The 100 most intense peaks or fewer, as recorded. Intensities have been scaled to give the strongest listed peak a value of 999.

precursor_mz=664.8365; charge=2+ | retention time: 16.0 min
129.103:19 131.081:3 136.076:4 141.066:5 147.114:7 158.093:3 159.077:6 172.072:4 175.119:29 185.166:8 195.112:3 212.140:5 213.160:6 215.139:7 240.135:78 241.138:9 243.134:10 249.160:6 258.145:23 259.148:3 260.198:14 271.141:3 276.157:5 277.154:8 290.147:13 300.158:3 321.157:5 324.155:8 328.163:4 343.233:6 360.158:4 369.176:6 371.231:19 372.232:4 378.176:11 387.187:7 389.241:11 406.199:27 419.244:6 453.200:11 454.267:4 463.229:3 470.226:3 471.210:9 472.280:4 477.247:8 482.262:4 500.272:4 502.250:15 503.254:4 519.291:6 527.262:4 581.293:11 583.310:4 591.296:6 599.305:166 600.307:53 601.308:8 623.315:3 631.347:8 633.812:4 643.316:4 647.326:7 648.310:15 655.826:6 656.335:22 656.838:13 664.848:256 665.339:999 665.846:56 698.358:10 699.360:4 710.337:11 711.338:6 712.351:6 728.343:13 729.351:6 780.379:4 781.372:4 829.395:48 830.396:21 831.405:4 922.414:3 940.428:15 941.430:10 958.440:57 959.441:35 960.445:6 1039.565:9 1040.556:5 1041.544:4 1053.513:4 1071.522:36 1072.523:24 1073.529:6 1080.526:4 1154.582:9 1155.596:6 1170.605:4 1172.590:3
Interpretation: GTVLETEPPEEK
Confidence: near certain
PTMs: none; Chemical formula: C57H93N13O23; Explained intensity: 35%; Protein match: Chemotaxis protein CheA (cheA, Q6LYR1); Precursor neutral mass: 1327.658 Da; Stretches of unproven order: G1-T2, P9-E10
Fragment ions:
y1-18	129.103
a2	131.081
b2-18	141.066
y1	147.114
b2	159.077
VL-28 internal	185.166
PP internal	195.112
VL internal	213.160
LE-28 internal	215.139
b3-18	240.135
b3-18 isotope	241.138
LE internal	243.134
b3	258.145
b3 isotope	259.148
y2	276.157
EPP internal	324.155
a4	343.233
b4	371.231
b4 isotope	372.232
y3-18	387.187
y7-18^2+	406.199
EPPE internal	453.200
y8-17^2+	471.210
a5	472.280
b5-18	482.262
b5	500.272
y4	502.250
y4 isotope	503.254
y9-18^2+	527.262
y5-18	581.293
b6-18	583.310
y5	599.305
y5 isotope	600.307
y5 2nd isotope	601.308
parent-18^2+	655.826
y6-18	710.337
y6-18 isotope	711.338
b7-18	712.351
y6	728.343
y6 isotope	729.351
y7	829.395
y7 isotope	830.396
y7 2nd isotope	831.405
y8-18	940.428
y8-18 isotope	941.430
y8	958.440
y8 isotope	959.441
y8 2nd isotope	960.445
b10	1053.513
y9	1071.522
y9 isotope	1072.523
y9 2nd isotope	1073.529
Probable second peptide in the scan: NGVGRVDIVEDR/2 at m/z 664.85, with b2 172.072, y1 175.119, b3 271.141, y2 290.147, b4 328.163, y5 631.347, b7 698.358, b11 1154.582

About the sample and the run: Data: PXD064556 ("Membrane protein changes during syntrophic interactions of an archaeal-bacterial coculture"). Species listed for the study: Nitratidesulfovibrio vulgaris str. Hildenborough and Methanococcus maripaludis S2. The study examines how membrane proteins change when the methanogenic archaeon Methanococcus maripaludis grows in syntrophic coculture with the bacterium Desulfovibrio vulgaris. Monocultures of each partner and cocultures were grown anaerobically in CCMA medium to stationary phase, in 5 biological replicates each, and analysed by label-free proteomics. Experimental condition: treatment: monoculture; material: whole cells; medium: CCMA medium, anaerobic, 37 °C; time: stationary phase. Protein digestion was performed with trypsin. Fragmentation was carried out by HCD, with Orbitrap Exploris 480 as the instrument.